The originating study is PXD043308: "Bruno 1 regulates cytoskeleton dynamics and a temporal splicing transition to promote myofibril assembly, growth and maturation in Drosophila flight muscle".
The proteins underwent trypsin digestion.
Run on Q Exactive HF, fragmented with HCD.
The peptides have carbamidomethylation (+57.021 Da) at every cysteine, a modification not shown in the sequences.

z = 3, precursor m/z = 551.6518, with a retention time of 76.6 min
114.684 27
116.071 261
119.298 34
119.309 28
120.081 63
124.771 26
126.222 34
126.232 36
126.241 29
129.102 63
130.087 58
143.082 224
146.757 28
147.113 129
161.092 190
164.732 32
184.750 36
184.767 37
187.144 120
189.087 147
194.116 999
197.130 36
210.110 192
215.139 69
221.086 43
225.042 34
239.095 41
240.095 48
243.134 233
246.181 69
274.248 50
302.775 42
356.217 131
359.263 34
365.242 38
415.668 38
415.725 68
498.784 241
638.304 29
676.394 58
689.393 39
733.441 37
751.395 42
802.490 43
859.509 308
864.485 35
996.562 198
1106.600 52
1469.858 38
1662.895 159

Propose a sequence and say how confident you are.
STIELIHGLMAQIVK, near certain

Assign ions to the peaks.
y8 (859.51), y9++ (498.78), y9 (996.56), a2 (161.09), b2 (189.09), IEL internal (356.22), y1 (147.11), y2 (246.18), y1-H2O (129.10), y12++ (676.39), y1-NH3 (130.09), y7 (802.49), y6 (689.39), y3 (359.26)

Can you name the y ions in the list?
y1, y2, y3, y6, y7, y8, y9 and y12.